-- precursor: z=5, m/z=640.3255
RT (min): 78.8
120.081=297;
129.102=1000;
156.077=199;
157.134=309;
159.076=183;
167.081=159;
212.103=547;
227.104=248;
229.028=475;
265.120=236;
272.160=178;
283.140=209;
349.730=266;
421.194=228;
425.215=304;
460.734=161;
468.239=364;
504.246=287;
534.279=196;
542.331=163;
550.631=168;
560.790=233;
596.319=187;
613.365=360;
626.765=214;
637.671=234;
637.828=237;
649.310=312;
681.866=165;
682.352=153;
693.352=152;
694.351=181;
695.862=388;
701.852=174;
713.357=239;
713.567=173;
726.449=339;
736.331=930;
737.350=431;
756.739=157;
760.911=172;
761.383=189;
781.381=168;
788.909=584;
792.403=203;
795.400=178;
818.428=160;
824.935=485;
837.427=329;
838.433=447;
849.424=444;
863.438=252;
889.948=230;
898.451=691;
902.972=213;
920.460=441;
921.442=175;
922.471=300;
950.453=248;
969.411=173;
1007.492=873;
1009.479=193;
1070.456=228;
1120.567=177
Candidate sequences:
1) KKVADALTNAVAHVDDM(+15.99)PNALSALSDLH(+57.02)AH (prob. 60%)
2) KKVADALTNAVAHVDDM(+15.99)PNALSALSDLHAH(+57.02) (prob. 10%)
3) other (prob. 30%)
The peaks do not settle the modification site.
Neutral mass: 3196.591 Da
Peak labels (top candidate):
120.081=297 <unassigned>;
129.102=1000 <b2++>;
156.077=199 <y1+>;
157.134=309 <unassigned>;
159.076=183 <internal SA>;
167.081=159 <unassigned>;
212.103=547 <internal PN>;
227.104=248 <unassigned>;
229.028=475 <unassigned>;
265.120=236 <unassigned>;
272.160=178 <internal ALS>;
283.140=209 <internal PNA>;
349.730=266 <unassigned>;
421.194=228 <y3+>;
425.215=304 <y7++>;
460.734=161 <y8++>;
468.239=364 <y13+++>;
504.246=287 <y9++>;
534.279=196 <y4+>;
542.331=163 <b5+>;
550.631=168 <unassigned>;
560.790=233 <y10++>;
596.319=187 <y11++>;
613.365=360 <b6+>;
626.765=214 <unassigned>;
637.671=234 <unassigned>;
637.828=237 <unassigned>;
649.310=312 <y5+>;
681.866=165 <unassigned>;
682.352=153 <unassigned>;
693.352=152 <b20+++>;
694.351=181 <unassigned>;
695.862=388 <unassigned>;
701.852=174 <y13++>;
713.357=239 <unassigned>;
713.567=173 <unassigned>;
726.449=339 <b7+>;
736.331=930 <y6+>;
737.350=431 <unassigned>;
756.739=157 <unassigned>;
760.911=172 <unassigned>;
761.383=189 <unassigned>;
781.381=168 <unassigned>;
788.909=584 <unassigned>;
792.403=203 <unassigned>;
795.400=178 <unassigned>;
818.428=160 <unassigned>;
824.935=485 <b16++>;
837.427=329 <unassigned>;
838.433=447 <unassigned>;
849.424=444 <y7+>;
863.438=252 <unassigned>;
889.948=230 <b17-NH3++>;
898.451=691 <b17++>;
902.972=213 <unassigned>;
920.460=441 <y8+>;
921.442=175 <unassigned>;
922.471=300 <unassigned>;
950.453=248 <unassigned>;
969.411=173 <unassigned>;
1007.492=873 <y9+>;
1009.479=193 <unassigned>;
1070.456=228 <unassigned>;
1120.567=177 <y10+>

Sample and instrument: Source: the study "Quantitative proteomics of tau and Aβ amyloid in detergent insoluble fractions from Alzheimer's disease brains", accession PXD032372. Taxon: Homo sapiens. Experimental condition: material: frontal cortex; clinical group: Alzheimer's disease. The protease here was Lys-N. Setup: Orbitrap Eclipse, HCD.